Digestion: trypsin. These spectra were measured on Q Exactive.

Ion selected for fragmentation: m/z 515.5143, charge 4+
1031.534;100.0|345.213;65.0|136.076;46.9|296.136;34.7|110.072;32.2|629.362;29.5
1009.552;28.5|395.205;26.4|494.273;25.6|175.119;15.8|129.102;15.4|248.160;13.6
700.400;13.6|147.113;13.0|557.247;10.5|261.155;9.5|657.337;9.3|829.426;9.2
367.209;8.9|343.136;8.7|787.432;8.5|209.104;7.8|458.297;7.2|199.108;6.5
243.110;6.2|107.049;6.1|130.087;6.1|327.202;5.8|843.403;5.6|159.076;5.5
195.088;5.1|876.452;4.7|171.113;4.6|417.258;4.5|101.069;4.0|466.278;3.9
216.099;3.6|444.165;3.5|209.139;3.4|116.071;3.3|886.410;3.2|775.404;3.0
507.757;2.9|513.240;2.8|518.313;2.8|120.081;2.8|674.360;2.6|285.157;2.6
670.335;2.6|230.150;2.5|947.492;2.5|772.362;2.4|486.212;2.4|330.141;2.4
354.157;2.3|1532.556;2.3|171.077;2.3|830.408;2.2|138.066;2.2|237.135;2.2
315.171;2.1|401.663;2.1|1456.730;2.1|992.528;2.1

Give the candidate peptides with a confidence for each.
HAYNAIINSQATTAADKNR (confidence 0.99)

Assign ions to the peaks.
136.076	Y immonium
110.072	H immonium
175.119	y1
557.247	b5
657.337	y6-17
787.432	y15(2+)
209.104	b2
876.452	y8
417.258	y3
775.404	y7
674.360	y6
670.335	b6
947.492	y9
486.212	b4
330.141	int NSQ
354.157	b3-18
1456.730	b14

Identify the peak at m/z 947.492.
m/z 947.492 = y9; the last 9 residues (ATTAADKNR), charge 1+.

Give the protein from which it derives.
LTA synthase family protein (FUT82_00920, A0AAE6IRA5, Treponema phagedenis), residues 430 to 448; number of other genes with the same peptide: 1.

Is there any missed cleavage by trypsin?
It contains 1, located after K17.